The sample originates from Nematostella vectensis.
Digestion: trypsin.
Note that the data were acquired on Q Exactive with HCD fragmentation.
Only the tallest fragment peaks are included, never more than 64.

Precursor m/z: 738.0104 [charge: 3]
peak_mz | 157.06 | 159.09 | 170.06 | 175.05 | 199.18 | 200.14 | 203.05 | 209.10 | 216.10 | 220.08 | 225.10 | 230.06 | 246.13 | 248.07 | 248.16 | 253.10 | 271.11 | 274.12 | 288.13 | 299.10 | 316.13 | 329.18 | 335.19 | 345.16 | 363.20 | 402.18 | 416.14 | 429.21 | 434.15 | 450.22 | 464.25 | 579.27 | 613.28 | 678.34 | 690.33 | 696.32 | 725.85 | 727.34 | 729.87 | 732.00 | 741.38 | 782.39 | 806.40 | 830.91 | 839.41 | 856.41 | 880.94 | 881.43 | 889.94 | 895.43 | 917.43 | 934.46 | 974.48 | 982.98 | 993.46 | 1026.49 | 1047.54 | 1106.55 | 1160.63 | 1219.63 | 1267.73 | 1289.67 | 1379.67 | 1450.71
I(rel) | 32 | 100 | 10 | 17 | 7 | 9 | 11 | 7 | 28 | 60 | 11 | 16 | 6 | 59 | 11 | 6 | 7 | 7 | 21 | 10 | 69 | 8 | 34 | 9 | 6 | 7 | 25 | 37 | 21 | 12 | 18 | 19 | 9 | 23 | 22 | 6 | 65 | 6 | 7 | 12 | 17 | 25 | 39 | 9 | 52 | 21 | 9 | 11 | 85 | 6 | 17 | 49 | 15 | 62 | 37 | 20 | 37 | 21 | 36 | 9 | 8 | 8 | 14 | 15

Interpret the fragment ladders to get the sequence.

Precursor neutral mass is 2211.009 Da (m/z 738.0104, charge state 3+).

y fragments, read from the C-terminus, starting with one water and one proton (19.018):
y2 248.16: +229.14 = a gap that may be K + T (this step gives no order)
y3 335.19: +87.03 = S
y4 450.22: +115.03 = D
y5 613.28: +163.06 = Y
y6 741.38: +128.10 = K
y7 856.41: +115.03 = D
y8 993.46: +137.05 = H
y9 1106.55: +113.09 = L/I
y10 1219.63: +113.08 = L/I
y11 1379.67: +160.04 = C(+57.02)
y12 1450.71: +71.04 = A
Mass difference, last y ion to MH+: 761.31 = an unresolved gap

b ions: N-terminus first, starting mass one proton (1.007):
b2 248.07: +247.06 = a gap that may be C(+57.02) + S (this step gives no order)
b3 434.15: +186.08 = W

The complement of y 1450.71 lies 328.16 from b 434.15: an unresolved gap

Partial sequence: [247.06]W[328.16]AC(cam)LLHDKYDS[229.14]. Read L as L or I.

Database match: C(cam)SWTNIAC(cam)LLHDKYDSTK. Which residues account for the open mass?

247.06 Da is C(cam)S, whose residues add up to 247.063.
328.16 Da is TNI, whose residues add up to 328.175.
229.14 Da is TK, whose residues add up to 229.143.
Total: 2211.009 Da calculated, 2211.009 Da from the precursor.

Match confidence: almost certain
Identified fragments:
248.16	y2
335.19	y3
450.22	y4
613.28	y5
741.38	y6
856.41	y7
993.46	y8
1106.55	y9
1219.63	y10
1379.67	y11
690.33	y11^2
1450.71	y12
725.85	y12^2
782.39	y13^2
839.41	y14^2
889.94	y15^2
982.98	y16^2
1026.49	y17^2
248.07	b2
434.15	b3
159.09	y3-H2O^2
830.91	y14-NH3^2
880.94	y15-H2O^2
881.43	y15-NH3^2
230.06	b2-H2O
416.14	b3-H2O
220.08	a2
732.00	prec-H2O^3
216.10	internal TN
246.13	internal SW-CO
274.12	internal SW
288.13	internal WT
329.18	internal TNI
345.16	internal IAC(cam)
402.18	internal WTN